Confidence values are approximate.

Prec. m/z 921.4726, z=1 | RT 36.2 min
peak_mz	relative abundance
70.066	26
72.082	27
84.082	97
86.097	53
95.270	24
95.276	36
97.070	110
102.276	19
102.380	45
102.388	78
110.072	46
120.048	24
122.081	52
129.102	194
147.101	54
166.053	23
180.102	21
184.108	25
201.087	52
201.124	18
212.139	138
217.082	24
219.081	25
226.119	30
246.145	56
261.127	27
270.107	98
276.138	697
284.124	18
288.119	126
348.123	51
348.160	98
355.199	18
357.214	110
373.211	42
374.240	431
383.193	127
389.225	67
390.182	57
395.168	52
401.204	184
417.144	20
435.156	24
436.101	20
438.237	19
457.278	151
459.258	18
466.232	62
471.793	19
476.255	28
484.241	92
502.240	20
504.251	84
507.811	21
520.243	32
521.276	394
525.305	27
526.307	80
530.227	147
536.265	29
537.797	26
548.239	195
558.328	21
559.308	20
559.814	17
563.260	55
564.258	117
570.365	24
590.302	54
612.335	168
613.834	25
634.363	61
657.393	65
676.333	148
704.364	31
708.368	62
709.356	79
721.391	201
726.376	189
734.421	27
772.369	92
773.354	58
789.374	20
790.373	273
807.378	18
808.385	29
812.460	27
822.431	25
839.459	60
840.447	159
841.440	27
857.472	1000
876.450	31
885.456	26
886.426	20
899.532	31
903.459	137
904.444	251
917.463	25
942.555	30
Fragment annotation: 84.082 -> imm(K-NH3), 86.097 -> imm(L/I), 201.087 -> b2, 246.145 -> y2, 288.119 -> b3, 348.160 -> int SIM[Oxidation], 373.211 -> a4, 374.240 -> y3, 383.193 -> b4-H2O, 389.225 -> int IM[Oxidation]K, 390.182 -> int M[Oxidation]KN, 401.204 -> b4, 457.278 -> y4-CH4SO, 476.255 -> int SIM[Oxidation]K, 484.241 -> b5-CH4SO, 504.251 -> y4-NH3, 520.243 -> a5, 521.276 -> y4, 530.227 -> b5-H2O, 548.239 -> b5, 570.365 -> y5-CH4SO, 612.335 -> b6-CH4SO, 634.363 -> y5, 657.393 -> y6-CH4SO, 676.333 -> b6, 704.364 -> y6-NH3, 721.391 -> y6, 726.376 -> b7-CH4SO, 772.369 -> b7-H2O, 773.354 -> b7-NH3, 790.373 -> b7, 857.472 -> precursor-CH4SO, 903.459 -> precursor-H2O, 904.444 -> precursor-NH3
Peptide: AESIM[Oxidation]KNL
Confidence: 0.99
Modified residues: oxidation on M5
Formula: C38H68N10O14S
Theoretical neutral mass: 920.4637 Da
Precursor mass error: +1.7 ppm
Share of listed intensity explained: 60%
Backbone bonds with an ion: 6 of 7
Protein's organism: Homo sapiens
Precursor neutral mass: 920.465 Da
Residues the ladder does not order: A1-E2

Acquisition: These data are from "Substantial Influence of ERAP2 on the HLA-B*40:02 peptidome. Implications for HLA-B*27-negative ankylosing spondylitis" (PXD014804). Taxon: Homo sapiens. Sample details: strain: HMy2.C1R transfected with HLA-B*40:02; material: B lymphoblastoid cells; extract: HLA class I-bound peptides (W6/32 immunoaffinity, acid elution). Enzyme: none (no digestion step). Instrument: Q Exactive (fragmentation by HCD).